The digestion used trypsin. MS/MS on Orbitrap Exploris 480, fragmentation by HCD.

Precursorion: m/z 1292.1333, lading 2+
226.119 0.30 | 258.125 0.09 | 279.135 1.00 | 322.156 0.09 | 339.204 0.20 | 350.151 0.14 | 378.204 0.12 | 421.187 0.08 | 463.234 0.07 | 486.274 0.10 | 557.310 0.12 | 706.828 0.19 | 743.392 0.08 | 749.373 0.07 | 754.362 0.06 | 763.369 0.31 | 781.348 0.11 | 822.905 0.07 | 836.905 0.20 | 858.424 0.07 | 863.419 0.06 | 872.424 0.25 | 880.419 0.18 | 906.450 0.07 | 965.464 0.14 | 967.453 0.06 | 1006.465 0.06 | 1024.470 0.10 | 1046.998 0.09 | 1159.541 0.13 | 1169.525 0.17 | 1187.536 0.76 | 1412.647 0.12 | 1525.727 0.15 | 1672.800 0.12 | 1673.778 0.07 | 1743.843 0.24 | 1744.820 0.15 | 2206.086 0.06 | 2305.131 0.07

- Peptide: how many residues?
  The peptide has 23 residues.

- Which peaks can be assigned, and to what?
  y_2 at 279.135, y_3 at 378.204, b_8 at 781.348, b_9 at 880.419, b_10 at 967.453, b_11 at 1024.470, b_12 at 1187.536, b_14 at 1412.647, b_14 2+ at 706.828, b_15 at 1525.727, b_15 2+ at 763.369, b_16 at 1672.800, b_16 2+ at 836.905, b_17 at 1743.843, b_17 2+ at 872.424, b_18 2+ at 965.464, b_19 2+ at 1046.998, b_20 at 2206.086, b_21 at 2305.131, b_11-H2O at 1006.465, b_12-H2O at 1169.525, b_15-H2O 2+ at 754.362, b_17-H2O 2+ at 863.419, a_12 at 1159.541, internal PQ at 226.119, internal AW at 258.125, internal WY-CO at 322.156, internal PQL at 339.204, internal WY at 350.151, internal AWY at 421.187, internal WYI at 463.234, internal PQLF at 486.274, internal PQLFA at 557.310, internal PQLFAW at 743.392

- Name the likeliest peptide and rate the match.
  1) EALGHSGEVSGYPQLFAWYIVPY - 99%

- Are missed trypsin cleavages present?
  None present.

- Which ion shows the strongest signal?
  At m/z 279.135: y_2, corresponding to the last 2 residues (PY), charge 1+.

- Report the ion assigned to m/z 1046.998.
  m/z 1046.998: b_19 2+, the first 19 residues (EALGHSGEVSGYPQLFAWY), charge 2+.

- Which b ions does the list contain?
  b8, b9, b10, b11, b12, b14, b15, b16, b17, b18, b19, b20 and b21.